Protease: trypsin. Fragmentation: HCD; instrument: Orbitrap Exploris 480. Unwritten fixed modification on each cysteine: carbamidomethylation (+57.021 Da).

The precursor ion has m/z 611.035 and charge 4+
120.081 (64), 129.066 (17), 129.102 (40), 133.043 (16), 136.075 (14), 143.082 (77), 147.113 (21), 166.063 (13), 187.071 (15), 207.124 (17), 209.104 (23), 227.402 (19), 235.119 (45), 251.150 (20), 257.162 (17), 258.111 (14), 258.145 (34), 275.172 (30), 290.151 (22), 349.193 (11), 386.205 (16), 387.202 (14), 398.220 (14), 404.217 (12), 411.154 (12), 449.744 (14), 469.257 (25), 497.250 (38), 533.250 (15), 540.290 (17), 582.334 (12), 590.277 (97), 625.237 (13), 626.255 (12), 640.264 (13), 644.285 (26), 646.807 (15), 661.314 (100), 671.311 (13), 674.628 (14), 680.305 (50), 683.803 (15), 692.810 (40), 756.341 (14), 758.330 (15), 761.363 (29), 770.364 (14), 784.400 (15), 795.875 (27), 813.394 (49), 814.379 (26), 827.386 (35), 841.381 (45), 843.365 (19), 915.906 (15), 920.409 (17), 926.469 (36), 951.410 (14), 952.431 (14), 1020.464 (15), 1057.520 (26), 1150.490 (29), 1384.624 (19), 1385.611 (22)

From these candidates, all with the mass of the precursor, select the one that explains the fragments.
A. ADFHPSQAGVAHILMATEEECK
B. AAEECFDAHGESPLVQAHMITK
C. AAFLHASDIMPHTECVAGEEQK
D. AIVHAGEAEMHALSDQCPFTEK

C - AAFLHASDIMPHTECVAGEEQK. Ion matches (b and y): 2 for A, 3 for B, 23 for C and 1 for D.

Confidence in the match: near certain, 99%
Matched peaks: 120.08: immonium F | 129.07: internal-AG | 129.10: y1-18 | 133.04: immonium C(cam) | 143.08: b2 | 147.11: y1 | 187.07: internal-GE | 207.12: internal-PH-28 | 209.10: internal-HA | 235.12: internal-PH | 251.15: internal-LH | 257.16: y2-18 | 258.15: y2-17 | 275.17: y2 | 290.15: b3 | 386.21: y3-18 | 398.22: internal-FLH | 404.22: y3 | 469.26: internal-AFLH | 533.25: y4 | 540.29: b5 | 590.28: y5 | 625.24: internal-PHTEC | 644.29: y11(2+) | 661.31: y6 | 680.31: y18(3+) | 683.80: y12-18(2+) | 692.81: y12(2+) | 758.33: y13(2+) | 761.36: b14(2+) | 813.39: b8 | 814.38: parent(3+) | 841.38: b15(2+) | 915.91: y16(2+) | 920.41: y8 | 926.47: b9 | 951.41: y17(2+) | 1057.52: b10 | 1150.49: y10 | 1384.62: y12